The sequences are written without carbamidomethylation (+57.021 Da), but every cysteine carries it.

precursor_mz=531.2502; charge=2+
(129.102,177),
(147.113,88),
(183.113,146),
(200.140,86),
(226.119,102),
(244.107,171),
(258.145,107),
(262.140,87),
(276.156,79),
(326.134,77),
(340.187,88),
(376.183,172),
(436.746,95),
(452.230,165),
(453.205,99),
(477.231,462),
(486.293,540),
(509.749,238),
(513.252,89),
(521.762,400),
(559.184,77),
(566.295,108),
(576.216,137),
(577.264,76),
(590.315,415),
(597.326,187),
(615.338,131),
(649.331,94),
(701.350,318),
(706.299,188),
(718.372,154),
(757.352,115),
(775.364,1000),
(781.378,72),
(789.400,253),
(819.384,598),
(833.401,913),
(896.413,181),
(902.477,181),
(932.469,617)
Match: (+43.01)-DKCEPLEK
Estimated confidence: strong, 85%
Modified residues: carbamylation on the N-terminus
Elemental formula: C43H72N12O17S
Monoisotopic mass: 1060.4859 Da
Explained intensity: 31%
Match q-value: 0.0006
Precursor neutral mass: 1060.486 Da
Order taken from the database: P5-L6
Peaks accounted for:
(129.102,177) = y1-18,
(147.113,88) = y1,
(183.113,146) = ?,
(200.140,86) = ?,
(226.119,102) = ?,
(244.107,171) = ?,
(258.145,107) = y2-18,
(262.140,87) = ?,
(276.156,79) = y2,
(326.134,77) = ?,
(340.187,88) = int(EPL),
(376.183,172) = ?,
(436.746,95) = ?,
(452.230,165) = y7^2,
(453.205,99) = ?,
(477.231,462) = ?,
(486.293,540) = y4,
(509.749,238) = ?,
(513.252,89) = ?,
(521.762,400) = ?,
(559.184,77) = b4-17,
(566.295,108) = ?,
(576.216,137) = b4,
(577.264,76) = ?,
(590.315,415) = ?,
(597.326,187) = y5-18,
(615.338,131) = y5,
(649.331,94) = ?,
(701.350,318) = ?,
(706.299,188) = ?,
(718.372,154) = ?,
(757.352,115) = y6-18,
(775.364,1000) = y6,
(781.378,72) = ?,
(789.400,253) = ?,
(819.384,598) = ?,
(833.401,913) = ?,
(896.413,181) = ?,
(902.477,181) = ?,
(932.469,617) = ?

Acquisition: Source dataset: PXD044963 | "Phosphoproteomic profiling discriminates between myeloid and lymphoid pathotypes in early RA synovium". The sample analysed here came from Homo sapiens. The sample: material: synovial tissue biopsy; clinical group: rheumatoid arthritis, myeloid pathotype; treatment: none (treatment-naive); extract: total proteome. Cleavage enzyme: trypsin. Acquired on Q Exactive.